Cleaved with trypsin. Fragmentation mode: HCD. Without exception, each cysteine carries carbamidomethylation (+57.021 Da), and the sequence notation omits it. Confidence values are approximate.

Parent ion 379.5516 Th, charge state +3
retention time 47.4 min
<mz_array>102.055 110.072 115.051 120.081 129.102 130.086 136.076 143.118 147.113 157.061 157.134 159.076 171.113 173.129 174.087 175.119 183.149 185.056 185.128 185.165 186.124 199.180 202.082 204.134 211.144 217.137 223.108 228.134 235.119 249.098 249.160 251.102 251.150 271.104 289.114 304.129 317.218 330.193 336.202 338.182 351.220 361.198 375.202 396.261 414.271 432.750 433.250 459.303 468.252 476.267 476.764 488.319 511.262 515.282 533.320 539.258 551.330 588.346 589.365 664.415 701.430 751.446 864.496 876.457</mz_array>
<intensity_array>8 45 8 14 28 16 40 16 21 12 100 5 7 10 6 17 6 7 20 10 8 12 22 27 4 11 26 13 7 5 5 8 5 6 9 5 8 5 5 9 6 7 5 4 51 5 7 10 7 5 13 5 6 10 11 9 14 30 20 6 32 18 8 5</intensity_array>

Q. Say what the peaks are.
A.
y(1) +K: 147.11
y(2) +G: 204.13
y(3) +L: 317.22
y(4) +P: 414.27
y(5) +H: 551.33
y(6) +L: 664.42
y(7) +S: 751.45
y(8)++ +N: 433.25
y(9)++ +S: 476.76
b(2) +AL: 185.13
y(1)-H2O: 129.10
y(1)-NH3: 130.09
y(2)-H2O: 186.12
y(4)-H2O: 396.26
y(9)-NH3++: 468.25
a(2): 157.13
internal SNS-H2O: 271.10
internal SNS: 289.11
internal SLH: 338.18
immonium H: 110.07

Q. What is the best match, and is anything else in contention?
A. ALSNSLHPLGK - firm, 99%

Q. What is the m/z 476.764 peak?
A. Identity of m/z 476.764: y(9)++ - the last 9 residues (SNSLHPLGK), charge 2+.

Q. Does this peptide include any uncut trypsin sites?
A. There are none.

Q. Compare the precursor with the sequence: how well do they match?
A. By calculation the m/z is 379.5523, which means an error of -1.7 ppm.

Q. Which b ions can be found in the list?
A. b2.